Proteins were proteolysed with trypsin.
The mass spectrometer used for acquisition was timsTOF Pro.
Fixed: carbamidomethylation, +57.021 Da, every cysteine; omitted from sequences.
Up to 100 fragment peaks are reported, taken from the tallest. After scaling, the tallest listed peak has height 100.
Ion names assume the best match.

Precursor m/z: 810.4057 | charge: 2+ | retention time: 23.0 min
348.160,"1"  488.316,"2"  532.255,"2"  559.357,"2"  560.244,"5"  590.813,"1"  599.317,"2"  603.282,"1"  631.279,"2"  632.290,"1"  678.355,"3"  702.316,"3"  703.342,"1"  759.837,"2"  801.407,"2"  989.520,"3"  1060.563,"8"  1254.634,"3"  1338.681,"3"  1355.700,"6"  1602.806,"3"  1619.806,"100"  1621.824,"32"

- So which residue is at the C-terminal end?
  Arginine, i.e. R.

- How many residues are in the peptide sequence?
  The peptide has 15 residues.

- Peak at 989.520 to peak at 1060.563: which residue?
  The peaks are 71.043 apart, matching alanine (A) with residue mass 71.037.

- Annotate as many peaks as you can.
  y(4) (488.32) | y(5) (559.36) | y(9) (989.52) | y(10) (1060.56) | y(11)++ (599.32) | y(12) (1254.63) | y(13) (1355.70) | y(13)++ (678.36) | b(5) (560.24) | b(6) (631.28) | b(7) (702.32) | y(13)-NH3 (1338.68) | b(3)-H2O (348.16) | a(6) (603.28) | prec-H2O++ (801.41) | prec (1619.81)

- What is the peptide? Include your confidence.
    YTTGHAAETEALVTR	firm

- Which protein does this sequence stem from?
  Methyl-accepting chemotaxis protein (CCNA_00348, A0A0H3C535), residues 164 to 178.

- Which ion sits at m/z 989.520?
  The ion y(9) gives the peak at m/z 989.520; it corresponds to the last 9 residues (AETEALVTR), charge 1+.